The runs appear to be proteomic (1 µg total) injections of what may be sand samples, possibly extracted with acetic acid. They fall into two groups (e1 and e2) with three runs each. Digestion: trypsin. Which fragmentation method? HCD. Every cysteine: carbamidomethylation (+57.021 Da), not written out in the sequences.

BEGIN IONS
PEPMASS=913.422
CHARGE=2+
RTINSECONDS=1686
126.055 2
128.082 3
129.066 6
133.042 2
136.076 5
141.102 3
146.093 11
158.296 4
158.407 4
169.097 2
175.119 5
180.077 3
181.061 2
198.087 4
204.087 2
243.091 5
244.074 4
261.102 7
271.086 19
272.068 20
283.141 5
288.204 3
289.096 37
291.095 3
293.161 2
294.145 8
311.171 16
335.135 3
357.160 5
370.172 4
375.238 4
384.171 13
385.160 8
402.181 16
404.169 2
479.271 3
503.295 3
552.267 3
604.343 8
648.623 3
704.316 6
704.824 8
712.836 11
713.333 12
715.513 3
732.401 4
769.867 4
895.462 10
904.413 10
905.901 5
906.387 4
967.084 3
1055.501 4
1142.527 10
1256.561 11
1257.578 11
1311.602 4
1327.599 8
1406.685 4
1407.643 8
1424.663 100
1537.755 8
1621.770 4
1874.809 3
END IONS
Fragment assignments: 175.119 [y1 +R], 288.204 [y2 +L], 375.238 [y3 +S], 503.295 [y4 +Q], 604.343 [y5 +T], 732.401 [y6 +Q], 895.462 [y7 +Y], 1055.501 [y8 +C], 1142.527 [y9 +S], 1256.561 [y10 +N], 1327.599 [y11 +A], 1424.663 [y12 +P], 712.836 [y12^2+], 1537.755 [y13 +I], 289.096 [b2 +QC], 402.181 [b3 +I], 1407.643 [y12-NH3], 704.316 [y12-NH3^2+], 271.086 [b2-H2O], 272.068 [b2-NH3], 384.171 [b3-H2O], 385.160 [b3-NH3], 552.267 [b5-H2O], 261.102 [a2], 904.413 [precursor-H2O^2+], 141.102 [int. PA-CO], 169.097 [int. PA], 283.141 [int. PAN], 370.172 [int. PANS], 133.042 [C(cam) immonium], 136.076 [Y immonium], 704.824 [y12-NH3^2+ isotope], 713.333 [y12^2+ isotope]
Best match: QCIPANSCYQTQSLR - 99%
Modifications: only the fixed ones; Share of listed intensity explained: 73%; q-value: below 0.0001; Order taken from the database: Q1-C2